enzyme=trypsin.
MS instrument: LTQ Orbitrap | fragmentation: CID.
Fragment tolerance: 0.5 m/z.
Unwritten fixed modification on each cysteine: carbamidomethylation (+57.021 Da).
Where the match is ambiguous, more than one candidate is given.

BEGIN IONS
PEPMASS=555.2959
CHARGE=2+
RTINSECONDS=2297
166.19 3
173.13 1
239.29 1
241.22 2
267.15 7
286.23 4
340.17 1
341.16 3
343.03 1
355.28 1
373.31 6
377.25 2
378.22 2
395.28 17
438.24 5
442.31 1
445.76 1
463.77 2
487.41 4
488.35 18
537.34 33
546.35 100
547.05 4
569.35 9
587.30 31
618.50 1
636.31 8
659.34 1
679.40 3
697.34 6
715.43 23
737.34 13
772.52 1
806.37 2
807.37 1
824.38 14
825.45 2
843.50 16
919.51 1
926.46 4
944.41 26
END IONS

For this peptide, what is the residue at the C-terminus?
Residue: phenylalanine (F).

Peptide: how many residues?
Peptide length = 10 residues.

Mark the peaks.
166.19 is y1; 267.15 is y2; 395.28 is y3; 636.31 is y5; 737.34 is y6; 824.38 is y7; 286.23 is b3; 373.31 is b4; 587.30 is b6; 715.43 is b7; 843.50 is b8; 944.41 is b9; 377.25 is y3-H2O; 806.37 is y7-H2O; 569.35 is b6-H2O; 697.34 is b7-H2O; 926.46 is b9-H2O; 546.35 is prec-H2O(2+)

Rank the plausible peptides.
TALSTLQQTF
How sure: almost certain, 99%

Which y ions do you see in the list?
y1, y2, y3, y5, y6 and y7.

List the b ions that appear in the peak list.
b3, b4, b6, b7, b8 and b9.

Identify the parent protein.
Phototropin-2 (PHOT2, P93025), residues 126 to 135 (other genes whose proteins hold it: 1).

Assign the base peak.
m/z 546.35 is due to prec-H2O(2+), that is, the whole peptide after loss of water.